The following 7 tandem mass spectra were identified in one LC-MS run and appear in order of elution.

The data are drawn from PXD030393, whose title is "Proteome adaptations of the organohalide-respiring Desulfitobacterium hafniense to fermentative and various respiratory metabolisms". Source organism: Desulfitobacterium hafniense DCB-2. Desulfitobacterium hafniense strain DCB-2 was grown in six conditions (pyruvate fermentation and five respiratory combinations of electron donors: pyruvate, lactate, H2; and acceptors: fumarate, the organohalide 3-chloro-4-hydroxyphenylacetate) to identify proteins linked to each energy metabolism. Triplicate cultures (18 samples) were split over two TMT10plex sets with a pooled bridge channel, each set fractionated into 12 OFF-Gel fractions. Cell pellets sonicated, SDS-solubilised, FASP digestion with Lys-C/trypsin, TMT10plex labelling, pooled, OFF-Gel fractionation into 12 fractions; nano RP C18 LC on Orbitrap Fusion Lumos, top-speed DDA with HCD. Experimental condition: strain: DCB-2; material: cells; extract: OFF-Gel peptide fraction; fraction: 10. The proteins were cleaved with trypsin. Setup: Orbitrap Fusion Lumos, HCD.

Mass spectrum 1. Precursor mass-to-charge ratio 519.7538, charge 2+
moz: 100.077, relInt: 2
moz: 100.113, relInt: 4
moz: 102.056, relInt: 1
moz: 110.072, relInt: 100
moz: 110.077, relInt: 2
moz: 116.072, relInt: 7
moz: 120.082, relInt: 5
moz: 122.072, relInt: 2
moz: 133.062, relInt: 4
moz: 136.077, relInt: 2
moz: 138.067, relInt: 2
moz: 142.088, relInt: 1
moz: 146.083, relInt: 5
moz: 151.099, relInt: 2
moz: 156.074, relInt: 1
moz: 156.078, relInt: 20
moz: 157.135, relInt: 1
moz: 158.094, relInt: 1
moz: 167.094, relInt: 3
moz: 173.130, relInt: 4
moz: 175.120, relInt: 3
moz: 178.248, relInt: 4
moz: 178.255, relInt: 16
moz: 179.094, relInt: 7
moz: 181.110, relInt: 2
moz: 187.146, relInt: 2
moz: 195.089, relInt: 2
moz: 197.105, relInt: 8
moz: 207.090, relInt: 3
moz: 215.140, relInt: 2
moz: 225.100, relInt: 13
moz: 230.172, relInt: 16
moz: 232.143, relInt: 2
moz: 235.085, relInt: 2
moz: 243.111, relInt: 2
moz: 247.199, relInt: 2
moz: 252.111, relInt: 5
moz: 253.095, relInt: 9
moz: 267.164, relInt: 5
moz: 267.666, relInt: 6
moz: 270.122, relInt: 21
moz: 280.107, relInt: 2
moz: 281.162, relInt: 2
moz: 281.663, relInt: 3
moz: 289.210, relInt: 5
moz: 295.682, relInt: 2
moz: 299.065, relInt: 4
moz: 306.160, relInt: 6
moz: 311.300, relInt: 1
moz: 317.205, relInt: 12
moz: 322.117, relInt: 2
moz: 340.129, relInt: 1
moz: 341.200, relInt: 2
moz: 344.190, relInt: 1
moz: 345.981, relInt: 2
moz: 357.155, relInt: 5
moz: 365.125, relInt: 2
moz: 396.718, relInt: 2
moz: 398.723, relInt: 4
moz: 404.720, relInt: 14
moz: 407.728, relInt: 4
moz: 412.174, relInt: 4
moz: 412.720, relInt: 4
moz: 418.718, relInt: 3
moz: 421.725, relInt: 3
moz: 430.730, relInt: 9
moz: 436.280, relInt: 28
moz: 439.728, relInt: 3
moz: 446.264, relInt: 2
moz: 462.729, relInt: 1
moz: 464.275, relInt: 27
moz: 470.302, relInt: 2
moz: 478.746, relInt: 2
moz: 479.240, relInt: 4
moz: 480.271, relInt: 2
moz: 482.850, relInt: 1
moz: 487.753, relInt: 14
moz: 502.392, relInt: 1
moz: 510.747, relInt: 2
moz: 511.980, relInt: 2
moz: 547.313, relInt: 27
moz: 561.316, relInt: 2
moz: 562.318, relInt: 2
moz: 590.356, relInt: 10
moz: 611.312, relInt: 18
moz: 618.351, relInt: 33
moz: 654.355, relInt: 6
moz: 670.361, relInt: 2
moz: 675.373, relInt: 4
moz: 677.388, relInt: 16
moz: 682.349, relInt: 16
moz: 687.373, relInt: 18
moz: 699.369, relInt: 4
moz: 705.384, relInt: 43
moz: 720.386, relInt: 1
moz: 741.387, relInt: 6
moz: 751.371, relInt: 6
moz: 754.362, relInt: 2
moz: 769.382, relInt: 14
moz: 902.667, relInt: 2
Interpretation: [+229.1629]-SFM[+15.9949]ASHN
Estimated confidence: 0.99
Next best: -
Error: +12.2 ppm
Explained peaks: y1 at 133.062, y2 at 270.122, y3 at 357.155, b1 at 317.205, b2 at 464.275, b3 at 611.312, b4 at 682.349, b5 at 769.382, y2-H2O at 252.111, y2-NH3 at 253.095, y3-NH3 at 340.129, b2-H2O at 446.264, b3-CH4SO at 547.313, b4-CH4SO at 618.351, b5-CH4SO at 705.384, b5-H2O at 751.371, a1 at 289.210, a2 at 436.280, a4 at 654.355, a5 at 741.387, p-CH4SO²⁺ at 487.753, p-H2O²⁺ at 510.747, immonium H at 110.072, immonium F at 120.082, whole tag at 230.172

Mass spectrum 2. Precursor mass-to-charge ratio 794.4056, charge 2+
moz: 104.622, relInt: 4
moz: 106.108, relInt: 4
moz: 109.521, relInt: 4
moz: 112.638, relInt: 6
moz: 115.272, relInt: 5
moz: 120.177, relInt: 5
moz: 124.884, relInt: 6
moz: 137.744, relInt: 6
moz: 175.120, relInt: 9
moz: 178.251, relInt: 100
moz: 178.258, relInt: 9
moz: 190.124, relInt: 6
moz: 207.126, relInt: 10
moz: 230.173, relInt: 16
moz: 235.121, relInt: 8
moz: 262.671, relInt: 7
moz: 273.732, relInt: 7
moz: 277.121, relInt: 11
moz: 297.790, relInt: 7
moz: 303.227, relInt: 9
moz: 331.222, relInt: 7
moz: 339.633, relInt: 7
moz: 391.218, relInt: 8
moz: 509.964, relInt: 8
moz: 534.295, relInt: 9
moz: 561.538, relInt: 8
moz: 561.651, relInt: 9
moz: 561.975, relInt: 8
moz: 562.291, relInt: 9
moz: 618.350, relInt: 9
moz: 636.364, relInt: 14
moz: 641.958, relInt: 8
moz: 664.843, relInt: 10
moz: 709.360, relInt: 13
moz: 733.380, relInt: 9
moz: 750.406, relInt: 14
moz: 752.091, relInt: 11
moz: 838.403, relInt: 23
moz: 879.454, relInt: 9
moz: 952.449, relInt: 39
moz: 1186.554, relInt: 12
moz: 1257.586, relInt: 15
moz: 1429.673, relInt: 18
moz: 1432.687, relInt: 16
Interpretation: [+229.1629]-TAC[+57.0215]FENPHGLGR
Estimated confidence: 0.99
Next best: -
Error: +8.8 ppm
Explained peaks: y1 at 175.120, y6 at 636.364, y7 at 750.406, y8 at 879.454, y11 at 1257.586, b1 at 331.222, b3 at 562.291, b4 at 709.360, b5 at 838.403, b6 at 952.449, b8 at 1186.554, y7-NH3 at 733.380, a1 at 303.227, a3 at 534.295, whole tag at 230.173

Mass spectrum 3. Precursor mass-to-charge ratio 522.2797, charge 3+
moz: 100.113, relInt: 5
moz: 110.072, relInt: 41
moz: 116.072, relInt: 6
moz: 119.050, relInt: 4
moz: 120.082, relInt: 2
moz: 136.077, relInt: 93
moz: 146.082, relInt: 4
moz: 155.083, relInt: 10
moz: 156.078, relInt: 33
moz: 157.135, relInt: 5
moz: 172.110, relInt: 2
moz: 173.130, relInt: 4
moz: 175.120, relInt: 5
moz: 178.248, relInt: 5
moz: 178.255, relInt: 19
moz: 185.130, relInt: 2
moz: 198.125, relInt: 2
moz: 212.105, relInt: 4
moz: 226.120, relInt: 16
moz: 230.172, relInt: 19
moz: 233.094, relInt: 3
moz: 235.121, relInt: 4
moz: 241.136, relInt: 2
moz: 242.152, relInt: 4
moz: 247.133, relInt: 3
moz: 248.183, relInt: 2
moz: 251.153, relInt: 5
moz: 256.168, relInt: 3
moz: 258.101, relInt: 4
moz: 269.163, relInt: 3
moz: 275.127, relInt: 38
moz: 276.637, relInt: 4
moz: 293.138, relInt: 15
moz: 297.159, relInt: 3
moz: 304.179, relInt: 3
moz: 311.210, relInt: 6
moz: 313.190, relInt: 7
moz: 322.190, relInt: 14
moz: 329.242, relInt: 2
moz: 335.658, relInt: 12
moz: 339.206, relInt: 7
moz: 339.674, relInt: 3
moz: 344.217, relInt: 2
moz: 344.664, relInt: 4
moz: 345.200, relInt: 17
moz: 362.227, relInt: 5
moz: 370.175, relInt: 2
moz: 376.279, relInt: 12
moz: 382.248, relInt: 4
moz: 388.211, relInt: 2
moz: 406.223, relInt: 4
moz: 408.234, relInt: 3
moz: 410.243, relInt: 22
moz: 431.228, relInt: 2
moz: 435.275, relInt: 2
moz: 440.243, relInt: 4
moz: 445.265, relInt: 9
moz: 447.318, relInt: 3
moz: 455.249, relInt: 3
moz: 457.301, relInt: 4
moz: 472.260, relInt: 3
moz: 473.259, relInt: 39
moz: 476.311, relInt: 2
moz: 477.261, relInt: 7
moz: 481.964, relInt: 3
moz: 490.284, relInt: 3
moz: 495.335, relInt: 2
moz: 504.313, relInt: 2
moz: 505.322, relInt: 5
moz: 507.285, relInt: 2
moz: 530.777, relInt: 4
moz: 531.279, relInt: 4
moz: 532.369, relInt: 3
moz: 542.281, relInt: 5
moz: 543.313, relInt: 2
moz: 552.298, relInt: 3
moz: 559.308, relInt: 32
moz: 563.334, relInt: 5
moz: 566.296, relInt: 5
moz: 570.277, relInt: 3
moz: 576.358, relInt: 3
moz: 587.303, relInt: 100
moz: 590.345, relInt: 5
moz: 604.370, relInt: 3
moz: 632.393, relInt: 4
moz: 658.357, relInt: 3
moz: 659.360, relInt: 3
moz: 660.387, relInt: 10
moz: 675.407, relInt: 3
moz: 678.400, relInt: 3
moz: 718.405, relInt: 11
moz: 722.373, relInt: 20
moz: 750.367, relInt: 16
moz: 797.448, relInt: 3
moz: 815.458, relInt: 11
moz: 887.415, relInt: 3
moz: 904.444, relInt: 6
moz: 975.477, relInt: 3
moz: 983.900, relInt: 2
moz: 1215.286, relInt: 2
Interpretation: [+229.1629]-DQNYPGAIAIHH
Estimated confidence: 0.99
Next best: -
Error: +11.2 ppm
Explained peaks: y1 at 156.078, y2 at 293.138, y3 at 406.223, y4 at 477.261, y5 at 590.345, y7 at 718.405, y8 at 815.458, y8²⁺ at 408.234, b1 at 345.200, b2 at 473.259, b3 at 587.303, b4 at 750.367, b6 at 904.444, b7 at 975.477, y2-H2O at 275.127, y3-H2O at 388.211, b2-H2O at 455.249, b3-NH3 at 570.277, b6-NH3 at 887.415, a2 at 445.265, a3 at 559.308, a4 at 722.373, int PG at 155.083, int AI-CO at 157.135, int AI at 185.130, int PGA at 226.120, int GAI at 242.152, int IH at 251.153, int AIA at 256.168, int GAIA at 313.190, int AIH at 322.190, int PGAI at 339.206, int PGAIA at 410.243, int IAIH at 435.275, immonium H at 110.072, immonium Y at 136.077, whole tag at 230.172

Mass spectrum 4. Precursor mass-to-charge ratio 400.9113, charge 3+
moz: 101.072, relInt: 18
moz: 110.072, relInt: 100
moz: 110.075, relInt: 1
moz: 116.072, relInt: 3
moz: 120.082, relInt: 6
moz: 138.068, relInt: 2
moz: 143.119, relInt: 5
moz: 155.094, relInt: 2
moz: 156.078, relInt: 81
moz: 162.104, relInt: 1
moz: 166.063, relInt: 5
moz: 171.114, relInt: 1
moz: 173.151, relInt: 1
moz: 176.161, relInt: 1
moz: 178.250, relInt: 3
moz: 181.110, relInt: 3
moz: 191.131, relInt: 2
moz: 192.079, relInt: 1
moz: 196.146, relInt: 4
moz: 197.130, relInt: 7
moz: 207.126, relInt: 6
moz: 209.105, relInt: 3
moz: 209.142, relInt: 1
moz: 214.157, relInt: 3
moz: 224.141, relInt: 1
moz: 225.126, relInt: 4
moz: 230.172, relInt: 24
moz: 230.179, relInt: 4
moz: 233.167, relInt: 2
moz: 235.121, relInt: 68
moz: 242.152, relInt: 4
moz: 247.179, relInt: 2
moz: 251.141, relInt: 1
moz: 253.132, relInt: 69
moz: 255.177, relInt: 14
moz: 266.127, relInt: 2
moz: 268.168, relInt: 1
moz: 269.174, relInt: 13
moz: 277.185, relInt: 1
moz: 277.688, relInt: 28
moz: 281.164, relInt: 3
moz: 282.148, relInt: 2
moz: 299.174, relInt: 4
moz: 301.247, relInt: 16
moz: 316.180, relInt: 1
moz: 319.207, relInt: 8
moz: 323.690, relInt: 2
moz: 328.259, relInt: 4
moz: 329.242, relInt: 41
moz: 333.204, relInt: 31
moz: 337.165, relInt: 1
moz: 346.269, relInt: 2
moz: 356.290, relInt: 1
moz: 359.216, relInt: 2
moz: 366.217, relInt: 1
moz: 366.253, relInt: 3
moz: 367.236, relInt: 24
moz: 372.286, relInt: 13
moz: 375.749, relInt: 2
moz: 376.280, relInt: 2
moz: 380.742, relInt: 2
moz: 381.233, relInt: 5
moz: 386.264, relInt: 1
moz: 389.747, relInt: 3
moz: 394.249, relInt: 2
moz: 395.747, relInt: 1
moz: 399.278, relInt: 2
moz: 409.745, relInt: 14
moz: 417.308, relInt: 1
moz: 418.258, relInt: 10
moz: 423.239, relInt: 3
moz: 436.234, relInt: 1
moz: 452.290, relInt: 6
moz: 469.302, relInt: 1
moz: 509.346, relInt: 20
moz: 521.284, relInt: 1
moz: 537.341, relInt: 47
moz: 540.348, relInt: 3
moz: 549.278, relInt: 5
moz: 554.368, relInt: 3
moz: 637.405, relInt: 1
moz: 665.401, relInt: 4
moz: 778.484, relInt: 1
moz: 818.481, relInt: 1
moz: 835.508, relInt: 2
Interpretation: [+229.1629]-VAHQLGIPH
Estimated confidence: 0.99
Next best: -
Error: +11.9 ppm
Explained peaks: y1 at 156.078, y2 at 253.132, y3 at 366.217, y4 at 423.239, b1 at 329.242, b3 at 537.341, b3²⁺ at 269.174, b4 at 665.401, b4²⁺ at 333.204, b5 at 778.484, b5²⁺ at 389.747, b6 at 835.508, b6²⁺ at 418.258, y1-H2O at 138.068, y2-H2O at 235.121, b5-H2O²⁺ at 380.742, b5-NH3²⁺ at 381.233, b6-NH3 at 818.481, b6-NH3²⁺ at 409.745, a1 at 301.247, a2 at 372.286, a3 at 509.346, a4 at 637.405, int LG-CO at 143.119, int LG at 171.114, int AH-CO at 181.110, int AH at 209.105, int QL-CO at 214.157, int QL at 242.152, int HQ at 266.127, int GIP at 268.168, int QLG at 299.174, int AHQ at 337.165, int HQLG at 436.234, immonium Q at 101.072, immonium H at 110.072, whole tag at 230.172

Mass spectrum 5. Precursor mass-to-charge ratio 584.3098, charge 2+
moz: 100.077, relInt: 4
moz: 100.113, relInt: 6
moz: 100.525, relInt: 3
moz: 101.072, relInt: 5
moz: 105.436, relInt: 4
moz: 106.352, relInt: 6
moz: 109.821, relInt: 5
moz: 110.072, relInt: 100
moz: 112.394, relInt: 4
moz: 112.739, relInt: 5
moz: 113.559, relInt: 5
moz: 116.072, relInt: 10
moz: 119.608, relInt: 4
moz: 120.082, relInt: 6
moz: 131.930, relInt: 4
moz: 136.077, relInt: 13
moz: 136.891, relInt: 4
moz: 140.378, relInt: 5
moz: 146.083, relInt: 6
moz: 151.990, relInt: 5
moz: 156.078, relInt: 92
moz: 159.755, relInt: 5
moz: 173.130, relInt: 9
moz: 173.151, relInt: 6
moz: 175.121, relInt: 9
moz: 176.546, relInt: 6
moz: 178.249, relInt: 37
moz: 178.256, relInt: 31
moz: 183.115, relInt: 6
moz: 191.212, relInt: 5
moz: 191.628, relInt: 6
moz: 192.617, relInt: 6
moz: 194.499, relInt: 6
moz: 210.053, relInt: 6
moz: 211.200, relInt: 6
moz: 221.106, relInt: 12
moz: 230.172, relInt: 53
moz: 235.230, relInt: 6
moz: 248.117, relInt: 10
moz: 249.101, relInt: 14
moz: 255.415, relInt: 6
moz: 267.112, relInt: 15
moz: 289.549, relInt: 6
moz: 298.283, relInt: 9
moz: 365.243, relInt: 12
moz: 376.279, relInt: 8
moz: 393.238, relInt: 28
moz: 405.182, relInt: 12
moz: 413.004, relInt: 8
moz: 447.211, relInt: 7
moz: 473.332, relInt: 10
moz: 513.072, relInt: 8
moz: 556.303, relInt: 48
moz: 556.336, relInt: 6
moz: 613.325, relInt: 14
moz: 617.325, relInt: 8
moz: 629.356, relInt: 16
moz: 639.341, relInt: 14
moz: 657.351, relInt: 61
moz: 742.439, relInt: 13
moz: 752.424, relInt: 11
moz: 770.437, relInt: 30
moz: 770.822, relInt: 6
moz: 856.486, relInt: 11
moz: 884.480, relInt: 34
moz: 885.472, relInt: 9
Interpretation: [+229.1629]-YYTLNQH
Estimated confidence: 0.98
Next best: -
Error: +10.9 ppm
Explained peaks: y1 at 156.078, b1 at 393.238, b2 at 556.303, b3 at 657.351, b4 at 770.437, b5 at 884.480, y2-NH3 at 267.112, b3-H2O at 639.341, b4-H2O at 752.424, a1 at 365.243, a3 at 629.356, a4 at 742.439, a5 at 856.486, immonium Q at 101.072, immonium H at 110.072, immonium Y at 136.077, whole tag at 230.172

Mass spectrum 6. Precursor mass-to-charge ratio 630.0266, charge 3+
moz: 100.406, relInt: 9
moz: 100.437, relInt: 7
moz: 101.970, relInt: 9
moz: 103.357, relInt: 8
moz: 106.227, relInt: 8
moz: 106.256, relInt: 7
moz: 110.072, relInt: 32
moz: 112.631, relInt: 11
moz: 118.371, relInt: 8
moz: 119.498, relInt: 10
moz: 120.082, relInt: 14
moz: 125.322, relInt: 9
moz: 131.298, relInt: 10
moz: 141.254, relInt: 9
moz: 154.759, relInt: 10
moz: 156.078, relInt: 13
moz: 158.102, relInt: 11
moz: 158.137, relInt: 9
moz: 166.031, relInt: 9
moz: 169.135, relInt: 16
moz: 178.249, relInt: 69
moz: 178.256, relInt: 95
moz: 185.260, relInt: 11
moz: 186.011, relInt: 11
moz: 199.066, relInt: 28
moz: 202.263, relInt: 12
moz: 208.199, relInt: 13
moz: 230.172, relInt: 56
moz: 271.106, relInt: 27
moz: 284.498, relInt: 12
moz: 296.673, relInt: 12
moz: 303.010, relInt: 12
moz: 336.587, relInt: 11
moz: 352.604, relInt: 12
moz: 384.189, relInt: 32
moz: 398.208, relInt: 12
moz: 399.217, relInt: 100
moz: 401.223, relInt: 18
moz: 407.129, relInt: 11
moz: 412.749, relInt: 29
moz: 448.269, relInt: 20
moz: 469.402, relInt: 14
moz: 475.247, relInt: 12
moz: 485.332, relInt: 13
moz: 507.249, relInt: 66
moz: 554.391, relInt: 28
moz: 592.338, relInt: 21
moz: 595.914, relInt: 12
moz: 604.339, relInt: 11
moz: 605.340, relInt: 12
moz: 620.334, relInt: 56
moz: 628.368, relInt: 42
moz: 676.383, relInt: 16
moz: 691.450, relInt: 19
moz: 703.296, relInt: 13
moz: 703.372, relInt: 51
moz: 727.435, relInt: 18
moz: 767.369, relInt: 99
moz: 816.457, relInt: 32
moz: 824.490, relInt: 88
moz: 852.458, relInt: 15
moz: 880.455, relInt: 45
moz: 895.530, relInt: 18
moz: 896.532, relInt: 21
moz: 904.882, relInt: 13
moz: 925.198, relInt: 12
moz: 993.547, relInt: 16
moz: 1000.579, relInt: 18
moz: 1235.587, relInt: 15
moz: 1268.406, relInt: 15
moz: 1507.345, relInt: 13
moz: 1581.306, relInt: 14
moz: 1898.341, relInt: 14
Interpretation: [+229.1629]-NM[+31.9898]IM[+15.9949]ILAPVK[+229.1629]HD
Estimated confidence: 0.90
Next best: -
Error: +11.4 ppm
Explained peaks: y2 at 271.106, y3 at 628.368, y4 at 727.435, y5 at 824.490, y5²⁺ at 412.749, y6 at 895.530, y6²⁺ at 448.269, b2 at 507.249, b3 at 620.334, b4 at 767.369, b5 at 880.455, b6 at 993.547, b4-CH4SO at 703.372, b5-CH4SO at 816.457, b7-CH4SO at 1000.579, a3 at 592.338, a5 at 852.458, int PVK[+229.1629] at 554.391, int PVK[+229.1629]H at 691.450, immonium H at 110.072, whole tag at 230.172

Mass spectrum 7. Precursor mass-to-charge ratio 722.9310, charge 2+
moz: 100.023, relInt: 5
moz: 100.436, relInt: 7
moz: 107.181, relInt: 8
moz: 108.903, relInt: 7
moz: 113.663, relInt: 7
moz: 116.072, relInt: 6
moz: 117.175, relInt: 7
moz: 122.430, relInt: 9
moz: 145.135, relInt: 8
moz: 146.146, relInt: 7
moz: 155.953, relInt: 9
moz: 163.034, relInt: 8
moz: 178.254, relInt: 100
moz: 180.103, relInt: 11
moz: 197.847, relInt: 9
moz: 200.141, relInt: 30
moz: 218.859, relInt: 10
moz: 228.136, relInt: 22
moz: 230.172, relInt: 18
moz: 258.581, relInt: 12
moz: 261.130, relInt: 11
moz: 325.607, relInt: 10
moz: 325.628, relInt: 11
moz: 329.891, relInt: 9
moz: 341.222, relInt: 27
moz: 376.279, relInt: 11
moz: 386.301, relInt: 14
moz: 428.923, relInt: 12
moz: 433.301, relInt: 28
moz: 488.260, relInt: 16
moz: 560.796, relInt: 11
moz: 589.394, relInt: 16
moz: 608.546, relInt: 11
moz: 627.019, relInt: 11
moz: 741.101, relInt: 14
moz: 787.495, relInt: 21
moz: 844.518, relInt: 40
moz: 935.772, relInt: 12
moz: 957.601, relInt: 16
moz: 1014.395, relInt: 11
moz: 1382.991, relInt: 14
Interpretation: NILM[+15.9949]IGPTGVGK[+229.1629]
Estimated confidence: 0.99
Next best: -
Error: +10.5 ppm
Explained peaks: y1 at 376.279, y2 at 433.301, y4 at 589.394, y6 at 787.495, y7 at 844.518, y8 at 957.601, b2 at 228.136, b3 at 341.222, b4 at 488.260, a2 at 200.141, whole tag at 230.172